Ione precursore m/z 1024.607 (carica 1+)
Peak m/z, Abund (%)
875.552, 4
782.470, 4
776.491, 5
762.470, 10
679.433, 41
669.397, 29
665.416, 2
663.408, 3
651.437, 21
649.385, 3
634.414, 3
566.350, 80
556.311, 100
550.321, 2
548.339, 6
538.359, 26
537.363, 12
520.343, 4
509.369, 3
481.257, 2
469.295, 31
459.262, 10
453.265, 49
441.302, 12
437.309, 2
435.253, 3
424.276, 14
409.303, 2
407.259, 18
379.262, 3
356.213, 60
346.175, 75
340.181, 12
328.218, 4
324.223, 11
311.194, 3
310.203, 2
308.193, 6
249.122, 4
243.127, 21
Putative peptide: IEILPLPVM
Conf.: almost certain
Molecular formula: C49H85N9O12S
Intensity explained: 88%
Backbone bonds with an ion: 7 of 8
Source protein: Protein OS-9 (OS9, Q13438)
Residues: 43-51
Taxon: Homo sapiens
Measured neutral mass: 1023.600 Da
Order taken from the database: I1-E2
Identified fragments: 243.127 is b2; 249.122 is y2; 308.193 is internal PLP; 324.223 is internal ILP; 328.218 is a3; 346.175 is y3; 356.213 is b3; 407.259 is internal PLPV; 437.309 is internal ILPL; 441.302 is a4; 453.265 is internal EILP; 459.262 is y4; 469.295 is b4; 538.359 is a5; 548.339 is b5-H2O; 556.311 is y5; 566.350 is b5; 651.437 is a6; 669.397 is y6; 679.433 is b6; 776.491 is b7; 782.470 is y7; 875.552 is b8

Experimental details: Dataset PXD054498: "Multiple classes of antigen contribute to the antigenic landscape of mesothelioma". The specimen is from Homo sapiens. Sample conditions: material: pleural effusion cells; clinical group: epithelioid malignant pleural mesothelioma; extract: HLA class I peptides (W6/32 immunoprecipitation). Peptides analyzed as is, no protease digest. Instrument of acquisition: Bruker Daltonics timsTOF series.